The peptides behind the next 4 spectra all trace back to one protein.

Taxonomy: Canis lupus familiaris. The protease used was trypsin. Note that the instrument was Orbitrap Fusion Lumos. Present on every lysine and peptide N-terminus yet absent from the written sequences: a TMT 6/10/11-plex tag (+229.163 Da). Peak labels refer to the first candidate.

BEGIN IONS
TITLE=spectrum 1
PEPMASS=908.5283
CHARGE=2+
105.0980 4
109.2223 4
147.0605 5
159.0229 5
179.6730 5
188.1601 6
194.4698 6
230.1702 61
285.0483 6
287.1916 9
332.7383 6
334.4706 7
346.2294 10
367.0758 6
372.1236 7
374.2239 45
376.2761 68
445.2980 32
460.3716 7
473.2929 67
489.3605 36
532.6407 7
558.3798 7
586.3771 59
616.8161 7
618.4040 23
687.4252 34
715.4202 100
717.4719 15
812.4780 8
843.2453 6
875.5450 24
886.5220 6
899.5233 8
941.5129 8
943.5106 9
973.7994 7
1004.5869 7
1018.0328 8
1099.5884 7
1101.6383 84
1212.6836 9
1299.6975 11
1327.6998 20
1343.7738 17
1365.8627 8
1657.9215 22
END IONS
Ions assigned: 715.4202 (b5), 1101.6383 (y8), 376.2761 (y1), 473.2929 (b3), 230.1702 (whole tag), 586.3771 (b4), 374.2239 (b2), 489.3605 (y2), 687.4252 (a5), 445.2980 (a3), 875.5450 (y6), 618.4040 (y3), 1327.6998 (b11), 1343.7738 (y10), 717.4719 (y4), 1299.6975 (a11), 346.2294 (a2), 287.1916 (b1), 941.5129 (b7), 899.5233 (precursor-H2O²⁺), 812.4780 (b6), 558.3798 (a4), 1004.5869 (y7), 1099.5884 (b9)
Rank 1: GSVLEPEGTVEIK, probability 99%

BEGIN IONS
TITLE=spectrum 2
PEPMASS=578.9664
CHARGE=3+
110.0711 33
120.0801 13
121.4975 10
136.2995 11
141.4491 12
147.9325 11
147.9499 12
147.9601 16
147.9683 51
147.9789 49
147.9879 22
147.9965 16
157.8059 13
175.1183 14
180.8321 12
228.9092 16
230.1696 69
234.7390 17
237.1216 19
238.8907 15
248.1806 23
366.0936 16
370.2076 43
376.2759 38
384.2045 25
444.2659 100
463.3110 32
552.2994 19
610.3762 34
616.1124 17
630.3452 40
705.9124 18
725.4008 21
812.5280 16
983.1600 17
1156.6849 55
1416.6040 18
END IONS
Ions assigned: 444.2659 (b2), 230.1696 (whole tag), 630.3452 (b3), 376.2759 (y1), 610.3762 (y3), 110.0711 (immonium H), 463.3110 (y2), 384.2045 (b4²⁺), 725.4008 (y4), 120.0801 (immonium F)
Rank 1: VDWHENDFSK, probability 99%

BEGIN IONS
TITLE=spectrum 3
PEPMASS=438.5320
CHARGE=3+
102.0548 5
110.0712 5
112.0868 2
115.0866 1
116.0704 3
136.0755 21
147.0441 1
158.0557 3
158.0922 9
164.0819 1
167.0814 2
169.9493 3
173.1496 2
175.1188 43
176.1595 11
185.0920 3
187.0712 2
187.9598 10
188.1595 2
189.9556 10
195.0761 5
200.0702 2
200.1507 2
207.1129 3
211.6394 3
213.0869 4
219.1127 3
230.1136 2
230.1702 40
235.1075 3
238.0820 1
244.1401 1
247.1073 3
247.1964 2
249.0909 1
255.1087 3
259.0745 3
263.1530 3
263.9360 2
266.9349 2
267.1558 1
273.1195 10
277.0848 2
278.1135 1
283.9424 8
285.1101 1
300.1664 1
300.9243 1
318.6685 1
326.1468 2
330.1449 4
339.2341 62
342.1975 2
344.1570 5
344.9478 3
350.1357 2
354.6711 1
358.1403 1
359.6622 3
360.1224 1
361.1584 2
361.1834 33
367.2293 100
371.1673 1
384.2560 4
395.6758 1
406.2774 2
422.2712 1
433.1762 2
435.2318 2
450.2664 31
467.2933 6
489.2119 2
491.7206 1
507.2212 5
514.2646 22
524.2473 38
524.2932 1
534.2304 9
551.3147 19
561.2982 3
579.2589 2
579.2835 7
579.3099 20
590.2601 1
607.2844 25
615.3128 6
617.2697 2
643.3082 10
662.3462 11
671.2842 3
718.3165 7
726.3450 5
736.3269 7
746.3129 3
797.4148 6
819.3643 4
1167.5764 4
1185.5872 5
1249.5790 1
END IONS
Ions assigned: 367.2293 (b1), 339.2341 (a1), 175.1188 (y1), 230.1702 (whole tag), 524.2473 (y4), 361.1834 (y3), 450.2664 (b2-CH4SO), 607.2844 (y5-CH4SO), 514.2646 (b2), 136.0755 (immonium Y), 579.3099 (b3-CH4SO), 643.3082 (b3), 273.1195 (y2-NH3), 158.0922 (y1-NH3), 736.3269 (y6-CH4SO), 615.3128 (a3), 344.1570 (y3-NH3), 507.2212 (y4-NH3), 726.3450 (b4-CH4SO), 102.0548 (immonium E), 110.0712 (immonium H), 207.1129 (internal-YA-CO), 259.0745 (internal-M(+15.99)E-H2O), 671.2842 (y5), 235.1075 (internal-YA), 112.0868 (immonium R-NH3), 277.0848 (internal-M(+15.99)E), 187.0712 (internal-AD), 350.1357 (internal-YAD), 249.0909 (internal-M(+15.99)E-CO), 395.6758 (b4²⁺)
Rank 1: HM(+15.99)EM(+15.99)YADR, probability 99%

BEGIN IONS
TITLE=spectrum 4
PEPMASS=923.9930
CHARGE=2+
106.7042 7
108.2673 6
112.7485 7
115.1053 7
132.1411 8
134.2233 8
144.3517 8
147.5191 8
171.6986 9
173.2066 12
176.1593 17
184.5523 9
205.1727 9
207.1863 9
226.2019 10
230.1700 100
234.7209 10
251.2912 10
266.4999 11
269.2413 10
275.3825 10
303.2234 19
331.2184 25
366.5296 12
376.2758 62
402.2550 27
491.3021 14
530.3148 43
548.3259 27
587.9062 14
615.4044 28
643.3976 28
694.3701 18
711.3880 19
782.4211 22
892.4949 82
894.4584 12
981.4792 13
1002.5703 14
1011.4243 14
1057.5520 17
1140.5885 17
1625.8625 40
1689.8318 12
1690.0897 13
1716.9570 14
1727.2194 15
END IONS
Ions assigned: 230.1700 (whole tag), 376.2758 (y1), 530.3148 (b3), 643.3976 (b4), 615.4044 (a4), 548.3259 (y3), 402.2550 (b2), 331.2184 (b1), 782.4211 (y5), 303.2234 (a1), 711.3880 (y4), 1140.5885 (y8-CH4SO), 1057.5520 (y7), 491.3021 (y2)
Rank 1: TAQIM(+15.99)FQAYGDK, probability 99%

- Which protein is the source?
  Acetyl-CoA carboxylase 1 (ACACA, A0A8C0RX08).